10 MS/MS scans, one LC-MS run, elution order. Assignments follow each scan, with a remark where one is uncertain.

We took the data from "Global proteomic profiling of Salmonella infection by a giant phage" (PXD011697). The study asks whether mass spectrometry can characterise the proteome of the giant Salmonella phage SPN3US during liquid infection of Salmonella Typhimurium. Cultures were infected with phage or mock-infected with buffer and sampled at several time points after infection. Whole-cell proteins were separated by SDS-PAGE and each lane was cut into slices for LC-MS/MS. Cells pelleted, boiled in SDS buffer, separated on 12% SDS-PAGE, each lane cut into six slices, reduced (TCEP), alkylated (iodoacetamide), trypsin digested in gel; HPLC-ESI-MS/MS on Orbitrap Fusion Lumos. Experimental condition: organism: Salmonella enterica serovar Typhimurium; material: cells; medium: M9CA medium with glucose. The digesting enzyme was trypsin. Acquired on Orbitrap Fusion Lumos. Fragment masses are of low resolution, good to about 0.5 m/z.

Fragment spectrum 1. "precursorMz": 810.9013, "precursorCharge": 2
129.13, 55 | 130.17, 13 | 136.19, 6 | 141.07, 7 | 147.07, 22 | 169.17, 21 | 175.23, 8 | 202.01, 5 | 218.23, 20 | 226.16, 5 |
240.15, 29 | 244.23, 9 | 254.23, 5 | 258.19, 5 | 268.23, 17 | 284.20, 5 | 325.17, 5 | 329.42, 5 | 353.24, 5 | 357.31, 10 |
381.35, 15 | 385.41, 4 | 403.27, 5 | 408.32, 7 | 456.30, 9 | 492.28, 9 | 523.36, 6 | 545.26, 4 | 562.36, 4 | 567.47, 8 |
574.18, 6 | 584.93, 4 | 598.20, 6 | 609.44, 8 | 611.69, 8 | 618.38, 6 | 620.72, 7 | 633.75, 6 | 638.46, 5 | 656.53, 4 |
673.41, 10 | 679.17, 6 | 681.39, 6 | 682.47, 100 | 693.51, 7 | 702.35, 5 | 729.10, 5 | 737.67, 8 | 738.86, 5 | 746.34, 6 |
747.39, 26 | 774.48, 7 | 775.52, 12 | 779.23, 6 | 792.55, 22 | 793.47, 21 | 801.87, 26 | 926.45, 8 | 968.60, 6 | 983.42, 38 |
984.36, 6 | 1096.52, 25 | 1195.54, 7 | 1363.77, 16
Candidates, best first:
1) EKPAVLGHDEAAYAK with a sodium ion in place of a proton (+21.982 Da); the site is not settled: 0.90
Fragment ions: y1 at 147.07; y2 at 218.23; y3 at 381.35; y5 at 523.36; y8 at 926.45; y9 at 983.42; y9^2+ at 492.28; y10 at 1096.52; y11 at 1195.54; y13 at 1363.77; y13^2+ at 682.47; b2 at 258.19; b6 at 638.46; y1-H2O at 129.13; y13-H2O^2+ at 673.41; b2-H2O at 240.15; b4-H2O at 408.32; p-H2O^2+ at 801.87; imm Y at 136.19; y9 M+1 at 984.36

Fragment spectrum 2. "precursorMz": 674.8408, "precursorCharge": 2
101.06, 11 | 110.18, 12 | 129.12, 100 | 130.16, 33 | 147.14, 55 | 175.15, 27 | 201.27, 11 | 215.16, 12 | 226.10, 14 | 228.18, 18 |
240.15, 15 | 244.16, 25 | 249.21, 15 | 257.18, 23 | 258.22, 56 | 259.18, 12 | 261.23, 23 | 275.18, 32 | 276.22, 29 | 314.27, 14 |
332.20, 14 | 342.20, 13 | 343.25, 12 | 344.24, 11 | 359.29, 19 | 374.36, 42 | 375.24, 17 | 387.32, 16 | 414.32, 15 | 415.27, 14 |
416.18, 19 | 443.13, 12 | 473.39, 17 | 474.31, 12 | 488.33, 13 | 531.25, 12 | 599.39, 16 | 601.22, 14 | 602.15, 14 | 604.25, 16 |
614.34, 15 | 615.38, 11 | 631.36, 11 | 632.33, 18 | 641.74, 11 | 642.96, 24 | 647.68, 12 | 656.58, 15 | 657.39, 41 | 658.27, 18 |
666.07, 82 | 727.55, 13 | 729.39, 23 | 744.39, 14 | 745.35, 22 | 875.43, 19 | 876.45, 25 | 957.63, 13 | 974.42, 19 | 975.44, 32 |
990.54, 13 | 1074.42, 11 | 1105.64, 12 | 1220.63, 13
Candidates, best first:
1) KDDGN(+0.98)TIMVVQK: 0.95
Molecular formula: C56H97N15O21S | Calculated mass: 1347.6704 Da | Explained intensity: 52%
Fragment ions: y1 at 147.14; y2 at 275.18; y3 at 374.36; y4 at 473.39; y9 at 990.54; y10 at 1105.64; y11 at 1220.63; b2 at 244.16; b4 at 416.18; b5 at 531.25; b6 at 632.33; b7 at 745.35; b8 at 876.45; b9 at 975.44; b10 at 1074.42; y1-H2O at 129.12; y2-H2O at 257.18; y2-NH3 at 258.22; b2-H2O at 226.10; b3-NH3 at 342.20; b6-H2O at 614.34; a1 at 101.06; b3 or y6^2+ at 359.29; y5 or a6 at 604.25; p-H2O^2+ at 666.07

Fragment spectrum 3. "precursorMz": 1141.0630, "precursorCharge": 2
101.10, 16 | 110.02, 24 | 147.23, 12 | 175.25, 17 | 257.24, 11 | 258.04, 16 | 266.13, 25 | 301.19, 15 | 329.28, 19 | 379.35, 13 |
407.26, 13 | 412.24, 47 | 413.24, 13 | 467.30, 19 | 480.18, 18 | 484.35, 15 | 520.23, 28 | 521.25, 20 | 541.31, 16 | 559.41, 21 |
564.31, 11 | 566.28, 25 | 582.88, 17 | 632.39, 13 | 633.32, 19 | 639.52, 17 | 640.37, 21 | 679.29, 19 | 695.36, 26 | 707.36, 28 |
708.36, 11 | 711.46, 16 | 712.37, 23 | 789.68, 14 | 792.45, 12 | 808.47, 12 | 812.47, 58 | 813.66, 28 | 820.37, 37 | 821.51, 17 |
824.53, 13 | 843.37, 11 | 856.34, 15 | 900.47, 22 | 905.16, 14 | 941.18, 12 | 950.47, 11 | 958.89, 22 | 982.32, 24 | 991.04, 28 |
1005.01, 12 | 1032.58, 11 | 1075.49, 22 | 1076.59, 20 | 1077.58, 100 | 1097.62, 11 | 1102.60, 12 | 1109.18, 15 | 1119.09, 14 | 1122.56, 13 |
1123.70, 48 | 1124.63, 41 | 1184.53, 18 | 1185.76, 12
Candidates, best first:
1) TAQPGDHILVM(+15.99)SNGGFGGIHQK via the M+1 peak: 0.65
2) TAQPGDHILVM(+15.99)SN(+0.98)GGFGGIHQK: 0.30
A deamidated peptide is hard to tell from a heavier isotope of the unmodified one.
Fragment ions, assuming the first: y1 at 147.23; y3 at 412.24; y6 at 639.52; y8 at 843.37; y9 at 900.47; b3 at 301.19; b7 at 707.36; b8 at 820.37; b10 at 1032.58; y2-H2O at 257.24; y5-H2O at 564.31; b16-H2O^2+ at 812.47; a7 at 679.29; a8 at 792.45; imm H at 110.02; y3 M+1 at 413.24; b7 M+1 at 708.36; b8 M+1 at 821.51

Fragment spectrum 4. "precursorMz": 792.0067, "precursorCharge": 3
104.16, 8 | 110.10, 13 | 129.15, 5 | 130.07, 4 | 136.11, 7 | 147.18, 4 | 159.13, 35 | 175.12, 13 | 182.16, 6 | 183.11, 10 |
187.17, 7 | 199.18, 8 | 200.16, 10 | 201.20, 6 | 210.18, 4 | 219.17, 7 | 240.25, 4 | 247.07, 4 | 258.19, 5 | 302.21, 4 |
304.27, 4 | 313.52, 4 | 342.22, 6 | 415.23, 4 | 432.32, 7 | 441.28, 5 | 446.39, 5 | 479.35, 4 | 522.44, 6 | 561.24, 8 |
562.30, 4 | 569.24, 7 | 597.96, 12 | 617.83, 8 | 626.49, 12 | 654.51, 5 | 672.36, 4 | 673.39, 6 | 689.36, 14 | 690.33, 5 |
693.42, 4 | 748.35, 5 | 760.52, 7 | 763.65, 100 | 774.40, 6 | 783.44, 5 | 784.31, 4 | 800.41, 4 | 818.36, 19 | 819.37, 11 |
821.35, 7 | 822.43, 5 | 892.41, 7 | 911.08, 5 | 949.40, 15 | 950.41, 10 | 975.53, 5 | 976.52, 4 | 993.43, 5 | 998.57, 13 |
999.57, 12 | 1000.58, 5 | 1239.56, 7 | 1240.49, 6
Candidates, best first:
1) (+42.01)-IGEVHDGAATMDWMEQEQER: 0.80
2) anything else: 0.20
Fragment ions: y1 at 175.12; y2 at 304.27; y3 at 432.32; y4 at 561.24; y5 at 689.36; y6 at 818.36; y7 at 949.40; b3 at 342.22; b4 at 441.28; b6 at 693.42; b8 at 821.35; b9 at 892.41; b10 at 993.43; b12 at 1239.56; y3-NH3 at 415.23; y6-H2O at 800.41; imm M at 104.16; imm H at 110.10; imm W at 159.13; y4 M+1 at 562.30; y5 M+1 at 690.33; y6 M+1 at 819.37; y7 M+1 at 950.41; b12 M+1 at 1240.49

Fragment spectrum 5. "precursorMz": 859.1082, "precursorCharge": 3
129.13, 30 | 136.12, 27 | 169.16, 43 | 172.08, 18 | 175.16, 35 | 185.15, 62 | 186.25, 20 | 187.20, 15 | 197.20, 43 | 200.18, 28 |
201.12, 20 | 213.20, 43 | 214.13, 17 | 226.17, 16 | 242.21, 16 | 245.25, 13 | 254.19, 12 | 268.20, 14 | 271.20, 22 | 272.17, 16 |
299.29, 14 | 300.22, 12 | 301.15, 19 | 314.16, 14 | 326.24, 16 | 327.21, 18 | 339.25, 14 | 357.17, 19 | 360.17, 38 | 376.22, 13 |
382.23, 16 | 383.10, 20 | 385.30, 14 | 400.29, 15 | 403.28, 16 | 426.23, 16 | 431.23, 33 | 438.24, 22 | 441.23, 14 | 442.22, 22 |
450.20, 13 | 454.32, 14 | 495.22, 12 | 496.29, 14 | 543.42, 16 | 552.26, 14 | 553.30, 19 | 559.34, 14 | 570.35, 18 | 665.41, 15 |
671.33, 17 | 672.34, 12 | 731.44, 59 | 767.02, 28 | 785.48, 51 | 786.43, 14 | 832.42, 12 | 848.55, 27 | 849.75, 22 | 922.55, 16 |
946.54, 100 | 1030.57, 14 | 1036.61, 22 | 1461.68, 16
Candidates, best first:
1) QAAELGIPVYAPDNVNHPIWVDR via the M+1 peak: 0.99
Molecular formula: C117H176N32O34 | Calculated mass: 2573.3027 Da | Explained intensity: 42%
Fragment ions: y1 at 175.16; y6 at 785.48; y7 at 922.55; y8 at 1036.61; y12 at 1461.68; y12^2+ at 731.44; y13^2+ at 767.02; y14^2+ at 848.55; y16^2+ at 946.54; b2 at 200.18; b3 at 271.20; b4 at 400.29; b6 at 570.35; b3-NH3 at 254.19; b4-H2O at 382.23; b5-H2O at 495.22; b5-NH3 at 496.29; b6-H2O at 552.26; b6-NH3 at 553.30; b7-H2O at 665.41; a2 at 172.08; imm Y at 136.12; y6 M+1 at 786.43

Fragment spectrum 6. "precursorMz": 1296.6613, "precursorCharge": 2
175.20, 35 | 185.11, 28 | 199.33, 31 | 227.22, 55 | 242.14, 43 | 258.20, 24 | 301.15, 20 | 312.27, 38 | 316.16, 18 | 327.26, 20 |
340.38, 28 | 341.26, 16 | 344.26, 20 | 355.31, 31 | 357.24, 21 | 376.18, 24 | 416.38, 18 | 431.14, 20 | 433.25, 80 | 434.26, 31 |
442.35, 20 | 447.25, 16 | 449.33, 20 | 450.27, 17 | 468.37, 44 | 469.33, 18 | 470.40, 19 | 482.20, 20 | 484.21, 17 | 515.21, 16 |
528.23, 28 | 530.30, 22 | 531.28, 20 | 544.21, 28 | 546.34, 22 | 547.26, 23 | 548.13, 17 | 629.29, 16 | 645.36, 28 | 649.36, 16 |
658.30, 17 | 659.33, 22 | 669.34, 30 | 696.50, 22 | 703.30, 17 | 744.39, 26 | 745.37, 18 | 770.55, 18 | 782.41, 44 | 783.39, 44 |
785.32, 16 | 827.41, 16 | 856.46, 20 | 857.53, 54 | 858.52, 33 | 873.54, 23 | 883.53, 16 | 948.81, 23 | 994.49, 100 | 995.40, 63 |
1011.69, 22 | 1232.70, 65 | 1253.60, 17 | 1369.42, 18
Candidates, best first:
1) IILQLDGEEIVDC(+57.02)VPDIGYHHR via the M+1 peak: 0.90
Molecular formula: C114H179N31O36S | Calculated mass: 2590.2850 Da | Explained intensity: 32%
Fragment ions: y1 at 175.20; y3 at 449.33; y5 at 669.34; y6 at 782.41; y8 at 994.49; y10 at 1253.60; b2 at 227.22; b3 at 340.38; b4 at 468.37; b6 at 696.50; b9 at 1011.69; a2 at 199.33; y2 or a3 at 312.27; b4 M+1 at 469.33; y8 M+1 at 995.40

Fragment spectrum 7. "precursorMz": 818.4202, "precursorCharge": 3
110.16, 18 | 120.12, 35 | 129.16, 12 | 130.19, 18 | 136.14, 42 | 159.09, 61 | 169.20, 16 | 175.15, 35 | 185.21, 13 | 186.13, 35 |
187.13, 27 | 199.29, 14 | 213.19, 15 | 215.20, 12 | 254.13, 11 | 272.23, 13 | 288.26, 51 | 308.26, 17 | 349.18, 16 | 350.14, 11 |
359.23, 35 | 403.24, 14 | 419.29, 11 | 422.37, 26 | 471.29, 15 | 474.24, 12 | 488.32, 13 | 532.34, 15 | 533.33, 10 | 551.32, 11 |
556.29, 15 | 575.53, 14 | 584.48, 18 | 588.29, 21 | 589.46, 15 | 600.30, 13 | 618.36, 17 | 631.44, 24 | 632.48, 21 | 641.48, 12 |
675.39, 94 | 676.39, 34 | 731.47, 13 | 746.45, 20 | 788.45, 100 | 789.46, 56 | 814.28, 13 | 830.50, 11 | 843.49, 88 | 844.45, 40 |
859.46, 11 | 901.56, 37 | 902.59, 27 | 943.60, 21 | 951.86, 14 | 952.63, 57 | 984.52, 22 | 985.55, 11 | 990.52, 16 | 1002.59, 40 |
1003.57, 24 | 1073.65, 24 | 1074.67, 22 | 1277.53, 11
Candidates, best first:
1) ANYSN(+0.98)PPAHGASIVATILSNDALR: 0.55
2) AN(+0.98)YSNPPAHGASIVATILSNDALR: 0.30
3) anything else: 0.15
The peaks do not settle the modification site.
Fragment ions, assuming the first: y1 at 175.15; y2 at 288.26; y3 at 359.23; y4 at 474.24; y5 at 588.29; y6 at 675.39; y7 at 788.45; y8 at 901.56; y9 at 1002.59; y10 at 1073.65; b2 at 186.13; b3 at 349.18; b5 at 551.32; b13^2+ at 641.48; b20^2+ at 990.52; b2-NH3 at 169.20; b4-NH3 at 419.29; imm H at 110.16; imm Y at 136.14; y6 M+1 at 676.39; y7 M+1 at 789.46; y8 M+1 at 902.59; y9 M+1 at 1003.57

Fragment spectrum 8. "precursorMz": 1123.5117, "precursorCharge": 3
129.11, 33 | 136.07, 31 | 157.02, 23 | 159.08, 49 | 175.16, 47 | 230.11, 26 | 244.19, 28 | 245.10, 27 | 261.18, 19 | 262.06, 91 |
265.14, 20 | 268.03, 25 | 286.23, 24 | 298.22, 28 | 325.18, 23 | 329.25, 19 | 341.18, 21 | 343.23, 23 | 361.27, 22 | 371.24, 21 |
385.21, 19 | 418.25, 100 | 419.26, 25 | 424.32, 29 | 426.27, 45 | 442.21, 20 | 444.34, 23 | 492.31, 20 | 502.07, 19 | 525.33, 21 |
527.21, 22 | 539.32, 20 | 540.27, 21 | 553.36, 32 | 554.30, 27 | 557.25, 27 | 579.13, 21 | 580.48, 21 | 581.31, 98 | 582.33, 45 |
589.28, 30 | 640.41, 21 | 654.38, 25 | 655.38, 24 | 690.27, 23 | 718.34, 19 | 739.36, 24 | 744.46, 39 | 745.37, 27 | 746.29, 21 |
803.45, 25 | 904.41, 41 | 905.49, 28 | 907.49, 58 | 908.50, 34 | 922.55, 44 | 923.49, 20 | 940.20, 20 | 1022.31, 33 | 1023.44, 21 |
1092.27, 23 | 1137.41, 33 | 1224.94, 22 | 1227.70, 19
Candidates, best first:
1) YTN(+0.98)GGLTLTPGIGVEWNSENQNDYYYGVSR: 0.65
2) YTNGGLTLTPGIGVEWNSENQN(+0.98)DYYYGVSR: 0.20
3) anything else: 0.15
The peaks do not settle the modification site.
Fragment ions, assuming the first: y1 at 175.16; y2 at 262.06; y3 at 361.27; y4 at 418.25; y5 at 581.31; y6 at 744.46; y7 at 907.49; y8 at 1022.31; b2 at 265.14; b9 at 922.55; y2-H2O at 244.19; y3-H2O at 343.23; b6-H2O at 589.28; b8-H2O at 803.45; b9-H2O at 904.41; b7-H2O or y11^2+ at 690.27; imm Y at 136.07; imm W at 159.08; y4 M+1 at 419.26; y5 M+1 at 582.33; y7 M+1 at 908.50; b9 M+1 at 923.49; y8 M+1 at 1023.44

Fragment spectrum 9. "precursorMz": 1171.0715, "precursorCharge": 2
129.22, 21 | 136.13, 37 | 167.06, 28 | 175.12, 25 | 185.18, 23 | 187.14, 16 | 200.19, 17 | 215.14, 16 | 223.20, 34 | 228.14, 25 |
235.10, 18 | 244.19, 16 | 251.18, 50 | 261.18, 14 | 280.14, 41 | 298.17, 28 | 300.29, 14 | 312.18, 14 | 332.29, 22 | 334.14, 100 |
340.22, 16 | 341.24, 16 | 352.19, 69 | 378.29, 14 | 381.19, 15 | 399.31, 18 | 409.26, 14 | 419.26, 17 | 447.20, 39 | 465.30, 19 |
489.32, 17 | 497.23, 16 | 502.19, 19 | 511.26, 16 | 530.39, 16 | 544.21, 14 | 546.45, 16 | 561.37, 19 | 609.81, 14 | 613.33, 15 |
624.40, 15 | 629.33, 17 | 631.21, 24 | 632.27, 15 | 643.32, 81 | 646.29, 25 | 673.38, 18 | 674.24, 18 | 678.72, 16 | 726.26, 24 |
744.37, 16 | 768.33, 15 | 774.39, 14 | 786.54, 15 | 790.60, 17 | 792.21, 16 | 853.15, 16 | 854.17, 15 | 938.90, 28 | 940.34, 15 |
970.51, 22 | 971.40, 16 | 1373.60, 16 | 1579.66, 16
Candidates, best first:
1) SYTLPSLPYAYDALE(+14.02)PHFDK: 0.90
Molecular formula: C111H157N23O33 | Calculated mass: 2340.1314 Da | Explained intensity: 45%
Fragment ions: y3 at 409.26; y4 at 546.45; y5 at 643.32; y6 at 786.54; y8 at 970.51; y13 at 1579.66; y13^2+ at 790.60; y16^2+ at 938.90; b2 at 251.18; b3 at 352.19; b4 at 465.30; y1-H2O at 129.22; y2-H2O at 244.19; y6-H2O at 768.33; b3-H2O at 334.14; b4-H2O at 447.20; b5-H2O at 544.21; b7-H2O at 744.37; a2 at 223.20; imm Y at 136.13; y8 M+1 at 971.40

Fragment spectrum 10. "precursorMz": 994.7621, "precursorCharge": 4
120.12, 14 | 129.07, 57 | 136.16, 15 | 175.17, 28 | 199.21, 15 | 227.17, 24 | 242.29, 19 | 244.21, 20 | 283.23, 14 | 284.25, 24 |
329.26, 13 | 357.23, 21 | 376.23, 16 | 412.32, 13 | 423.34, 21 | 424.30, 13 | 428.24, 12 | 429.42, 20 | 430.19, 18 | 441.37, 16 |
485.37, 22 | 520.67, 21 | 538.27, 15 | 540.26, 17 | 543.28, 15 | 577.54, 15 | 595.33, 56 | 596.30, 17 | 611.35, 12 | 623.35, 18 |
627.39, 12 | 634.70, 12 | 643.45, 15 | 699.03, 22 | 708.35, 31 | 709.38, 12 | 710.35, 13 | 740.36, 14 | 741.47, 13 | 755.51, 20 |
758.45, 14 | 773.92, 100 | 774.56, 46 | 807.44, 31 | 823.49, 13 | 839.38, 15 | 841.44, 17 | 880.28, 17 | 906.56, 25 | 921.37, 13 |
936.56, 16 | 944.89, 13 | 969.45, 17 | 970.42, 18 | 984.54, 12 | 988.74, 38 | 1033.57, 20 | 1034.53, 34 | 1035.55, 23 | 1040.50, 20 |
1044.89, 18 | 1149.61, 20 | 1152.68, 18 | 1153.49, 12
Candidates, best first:
1) STLKPEGQQALDQLYSQLSNLDPK(+57.02)DGSVVVLGFTDR: 0.70
2) anything else: 0.30
Fragment ions: y1 at 175.17; y4 at 538.27; y5 at 595.33; y6 at 708.35; y7 at 807.44; y8 at 906.56; y11 at 1149.61; y14^2+ at 773.92; y18^2+ at 988.74; y21^2+ at 1152.68; b7^2+ at 357.23; b8 at 841.44; b9 at 969.45; b9^2+ at 485.37; b10 at 1040.50; b11^2+ at 577.54; b13^2+ at 699.03; b14^2+ at 755.51; b8-H2O or y22^3+ at 823.49; b19^2+ or y19^2+ at 1044.89; imm F at 120.12; imm Y at 136.16; y5 M+1 at 596.30; y6 M+1 at 709.38